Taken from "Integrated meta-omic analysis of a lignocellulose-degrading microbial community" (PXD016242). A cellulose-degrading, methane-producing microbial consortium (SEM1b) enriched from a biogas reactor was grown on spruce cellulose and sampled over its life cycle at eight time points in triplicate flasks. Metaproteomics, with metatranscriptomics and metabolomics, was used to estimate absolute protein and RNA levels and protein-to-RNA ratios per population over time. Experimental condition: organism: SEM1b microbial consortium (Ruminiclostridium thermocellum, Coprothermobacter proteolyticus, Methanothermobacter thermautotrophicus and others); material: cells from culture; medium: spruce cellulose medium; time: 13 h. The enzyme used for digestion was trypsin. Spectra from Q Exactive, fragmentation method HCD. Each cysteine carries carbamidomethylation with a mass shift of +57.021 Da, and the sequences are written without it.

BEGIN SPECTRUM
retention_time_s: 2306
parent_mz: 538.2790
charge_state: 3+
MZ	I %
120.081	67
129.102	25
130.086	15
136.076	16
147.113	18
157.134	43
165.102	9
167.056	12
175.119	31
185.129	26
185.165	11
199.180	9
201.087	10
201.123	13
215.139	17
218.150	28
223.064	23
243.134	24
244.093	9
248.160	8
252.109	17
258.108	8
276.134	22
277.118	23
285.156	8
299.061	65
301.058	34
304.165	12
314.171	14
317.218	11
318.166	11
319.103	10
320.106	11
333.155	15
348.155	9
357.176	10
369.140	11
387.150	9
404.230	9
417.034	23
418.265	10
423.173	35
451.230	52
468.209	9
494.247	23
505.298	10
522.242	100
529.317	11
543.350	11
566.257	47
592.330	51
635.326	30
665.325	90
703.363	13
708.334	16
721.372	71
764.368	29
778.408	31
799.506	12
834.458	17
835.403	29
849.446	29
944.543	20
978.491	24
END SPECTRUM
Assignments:
147.113  y1
218.150  y2
317.218  y3
418.265  y4
505.298  y5
592.330  y6
721.372  y7
834.458  y8
276.134  b2
333.155  b3
708.334  b6
129.102  y1-H2O
130.086  y1-NH3
201.123  y2-NH3
703.363  y7-H2O
285.156  internal QGV
304.165  internal GVF
314.171  internal EAI
348.155  internal FEA
120.081  imm. F
Top hit: FQGVFEAIESSTVAK
Probability correct: 99%
Next best: nothing close
Calculated mass: 1611.8144 Da
Intensity explained: 29%
Backbone bonds with an ion: 11 of 14
Source protein: Colicin V production protein (Cthe_2712, A3DIY2)
Protein positions: 206-220
Organism: Acetivibrio thermocellus